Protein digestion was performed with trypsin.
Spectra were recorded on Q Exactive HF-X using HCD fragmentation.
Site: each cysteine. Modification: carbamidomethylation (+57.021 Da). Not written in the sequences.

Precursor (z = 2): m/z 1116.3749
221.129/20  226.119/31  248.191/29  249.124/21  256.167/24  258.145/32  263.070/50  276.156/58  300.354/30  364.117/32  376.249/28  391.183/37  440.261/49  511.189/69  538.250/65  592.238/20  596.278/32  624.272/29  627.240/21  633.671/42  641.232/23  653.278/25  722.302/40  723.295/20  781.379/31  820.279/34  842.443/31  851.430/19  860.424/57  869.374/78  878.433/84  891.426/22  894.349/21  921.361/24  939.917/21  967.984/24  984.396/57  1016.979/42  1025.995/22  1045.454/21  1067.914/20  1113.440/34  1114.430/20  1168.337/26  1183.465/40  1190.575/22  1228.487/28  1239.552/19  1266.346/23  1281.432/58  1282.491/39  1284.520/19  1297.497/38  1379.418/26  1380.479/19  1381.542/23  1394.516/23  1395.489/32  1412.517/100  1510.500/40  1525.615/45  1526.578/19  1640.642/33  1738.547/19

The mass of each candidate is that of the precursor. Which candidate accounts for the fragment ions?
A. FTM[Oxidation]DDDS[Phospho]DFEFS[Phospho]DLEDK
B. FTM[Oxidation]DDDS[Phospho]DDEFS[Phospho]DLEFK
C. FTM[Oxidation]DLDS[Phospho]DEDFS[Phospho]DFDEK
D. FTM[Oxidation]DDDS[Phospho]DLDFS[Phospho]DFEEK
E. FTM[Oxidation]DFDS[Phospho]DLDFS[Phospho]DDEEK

Chosen: C (FTM[Oxidation]DLDS[Phospho]DEDFS[Phospho]DFDEK). Matched fragment ions of the b and y series: 3 for A, 2 for B, 8 for C, 3 for D and 3 for E.

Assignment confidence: 0.99
Marked peaks: 276.156 (y2 +EK) | 391.183 (y3 +D) | 538.250 (y4 +F) | 653.278 (y5 +D) | 820.279 (y6 +S[Phospho]) | 249.124 (b2 +FT) | 511.189 (b4 +M[Oxidation]D) | 624.272 (b5 +L) | 258.145 (y2-H2O) | 722.302 (y6-H3PO4) | 869.374 (y7-H3PO4) | 984.396 (y8-H3PO4) | 1113.440 (y9-H3PO4) | 1510.500 (y12-H3PO4) | 221.129 (a2) | 596.278 (a5) | 364.117 (TM[Oxidation]D internal)